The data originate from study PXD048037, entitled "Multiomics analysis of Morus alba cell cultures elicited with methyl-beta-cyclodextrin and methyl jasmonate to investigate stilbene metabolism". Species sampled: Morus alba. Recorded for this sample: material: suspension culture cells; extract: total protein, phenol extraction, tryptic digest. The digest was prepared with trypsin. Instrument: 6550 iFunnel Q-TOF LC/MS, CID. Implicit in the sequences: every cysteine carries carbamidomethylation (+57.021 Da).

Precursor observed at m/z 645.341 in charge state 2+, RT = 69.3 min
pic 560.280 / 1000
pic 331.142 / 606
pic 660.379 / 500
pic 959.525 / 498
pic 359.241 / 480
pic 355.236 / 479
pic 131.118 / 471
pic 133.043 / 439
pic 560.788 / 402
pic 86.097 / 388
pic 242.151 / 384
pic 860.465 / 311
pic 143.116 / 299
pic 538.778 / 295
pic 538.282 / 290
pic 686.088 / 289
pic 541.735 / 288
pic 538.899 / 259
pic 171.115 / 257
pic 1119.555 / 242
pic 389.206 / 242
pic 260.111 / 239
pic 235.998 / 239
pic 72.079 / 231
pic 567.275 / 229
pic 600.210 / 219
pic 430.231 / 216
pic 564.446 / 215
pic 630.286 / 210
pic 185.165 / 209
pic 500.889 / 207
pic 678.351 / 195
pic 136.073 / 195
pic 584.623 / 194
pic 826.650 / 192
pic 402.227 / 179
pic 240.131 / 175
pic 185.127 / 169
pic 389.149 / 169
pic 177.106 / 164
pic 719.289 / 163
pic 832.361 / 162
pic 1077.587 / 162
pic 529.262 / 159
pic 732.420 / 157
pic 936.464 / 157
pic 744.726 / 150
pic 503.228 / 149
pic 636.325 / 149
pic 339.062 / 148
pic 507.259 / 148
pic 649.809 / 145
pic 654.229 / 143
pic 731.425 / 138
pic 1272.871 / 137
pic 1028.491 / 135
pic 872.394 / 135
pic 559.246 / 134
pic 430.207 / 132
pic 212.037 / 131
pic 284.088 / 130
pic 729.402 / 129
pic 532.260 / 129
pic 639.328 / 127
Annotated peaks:
y3: 359.241
y6: 660.379
y7: 731.425
y8: 860.465
y9: 959.525
y10: 1119.555
y10^2: 560.280
b2: 171.115
b3: 331.142
b4: 430.207
b5: 559.246
b6: 630.286
a2: 143.116
precursor-H2O^2: 636.325
int CVE: 389.149
imm. V: 72.079
imm. L/I: 86.097
imm. C(cam): 133.043
Top candidate: AVCVEAGMLALR
Certainty: secure, 99%
Elemental formula: C54H96N16O16S2
Calculated mass: 1288.6632 Da
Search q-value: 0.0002
Source protein: 26S protease regulatory subunit 6A-A-like protein (L484_000857, W9RKL9)
Protein positions: 140-151
Observed mass: 1288.667 Da
Stretches of unproven order: A1-V2, G7-L9, A10-R12